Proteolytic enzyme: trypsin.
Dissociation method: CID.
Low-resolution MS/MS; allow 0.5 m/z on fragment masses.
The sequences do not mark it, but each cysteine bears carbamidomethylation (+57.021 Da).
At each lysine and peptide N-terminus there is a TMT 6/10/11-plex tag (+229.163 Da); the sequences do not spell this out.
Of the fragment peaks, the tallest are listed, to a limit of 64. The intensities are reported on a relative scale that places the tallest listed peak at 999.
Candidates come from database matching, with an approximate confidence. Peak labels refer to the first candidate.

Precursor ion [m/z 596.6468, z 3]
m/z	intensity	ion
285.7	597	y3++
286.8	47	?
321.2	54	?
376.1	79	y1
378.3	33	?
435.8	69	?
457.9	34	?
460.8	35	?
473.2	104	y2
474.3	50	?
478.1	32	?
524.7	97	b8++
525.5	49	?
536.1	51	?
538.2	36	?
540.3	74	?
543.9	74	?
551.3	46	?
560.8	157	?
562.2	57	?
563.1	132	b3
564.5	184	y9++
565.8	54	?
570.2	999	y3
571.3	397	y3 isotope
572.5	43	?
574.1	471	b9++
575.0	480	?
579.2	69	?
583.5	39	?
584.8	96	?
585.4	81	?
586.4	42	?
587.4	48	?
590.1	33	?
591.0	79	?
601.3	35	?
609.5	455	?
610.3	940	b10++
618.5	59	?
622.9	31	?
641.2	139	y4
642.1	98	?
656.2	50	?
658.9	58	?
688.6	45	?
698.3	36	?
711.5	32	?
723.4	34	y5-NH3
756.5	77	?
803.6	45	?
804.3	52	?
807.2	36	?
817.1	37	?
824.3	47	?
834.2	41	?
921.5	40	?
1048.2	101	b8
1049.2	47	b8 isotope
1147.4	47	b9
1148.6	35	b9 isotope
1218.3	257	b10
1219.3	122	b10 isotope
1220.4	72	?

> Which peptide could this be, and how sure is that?
DMSPSEGDVAPPK (confident)

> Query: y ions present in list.
y1, y2, y3, y4 and y9.

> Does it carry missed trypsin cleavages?
None present.

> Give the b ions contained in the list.
b3, b8, b9 and b10.

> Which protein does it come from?
Capping protein inhibiting regulator of actin like (Cracdl, E9Q3M9, Mus musculus), residues 568 to 580.